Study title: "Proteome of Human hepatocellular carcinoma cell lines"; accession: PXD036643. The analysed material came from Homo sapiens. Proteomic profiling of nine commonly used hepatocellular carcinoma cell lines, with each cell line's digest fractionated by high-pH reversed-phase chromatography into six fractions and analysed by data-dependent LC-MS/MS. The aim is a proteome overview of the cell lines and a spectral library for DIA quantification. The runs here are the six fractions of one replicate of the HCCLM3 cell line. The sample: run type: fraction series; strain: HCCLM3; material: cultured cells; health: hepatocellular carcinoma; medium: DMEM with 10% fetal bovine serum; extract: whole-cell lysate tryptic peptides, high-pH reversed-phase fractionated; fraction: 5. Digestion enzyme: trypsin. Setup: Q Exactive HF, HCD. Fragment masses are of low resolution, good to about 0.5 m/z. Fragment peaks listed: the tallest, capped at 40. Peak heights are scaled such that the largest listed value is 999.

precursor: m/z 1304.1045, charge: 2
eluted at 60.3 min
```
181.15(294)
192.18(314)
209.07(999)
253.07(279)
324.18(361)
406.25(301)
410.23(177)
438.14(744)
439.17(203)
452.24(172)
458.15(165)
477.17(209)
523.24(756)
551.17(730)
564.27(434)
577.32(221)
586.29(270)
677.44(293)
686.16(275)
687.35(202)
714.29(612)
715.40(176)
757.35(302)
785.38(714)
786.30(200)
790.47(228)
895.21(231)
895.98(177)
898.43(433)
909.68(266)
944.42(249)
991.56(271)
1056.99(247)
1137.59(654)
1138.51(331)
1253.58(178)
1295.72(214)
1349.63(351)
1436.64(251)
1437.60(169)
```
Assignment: AHDGGIYAISWSPDSTHLLSASGDK and a sodium ion in place of a proton (+21.982 Da), position not fixed by the fragments, 90%
Organism: Homo sapiens; Measured neutral mass: 2606.194 Da
Ions assigned:
```
181.15(294) a2
192.18(314) none
209.07(999) b2
253.07(279) none
324.18(361) b3
406.25(301) y4
410.23(177) a5
438.14(744) b5
439.17(203) b5 M+1
452.24(172) none
458.15(165) none
477.17(209) y5
523.24(756) a6
551.17(730) b6
564.27(434) y6
577.32(221) none
586.29(270) none
677.44(293) y7
686.16(275) none
687.35(202) none
714.29(612) b7
715.40(176) b7 M+1
757.35(302) a8
785.38(714) b8
786.30(200) b8 M+1
790.47(228) y8
895.21(231) none
895.98(177) none
898.43(433) b9
909.68(266) b17^2
944.42(249) none
991.56(271) none
1056.99(247) none
1137.59(654) none
1138.51(331) none
1253.58(178) none
1295.72(214) none
1349.63(351) y13
1436.64(251) y14
1437.60(169) y14 M+1
```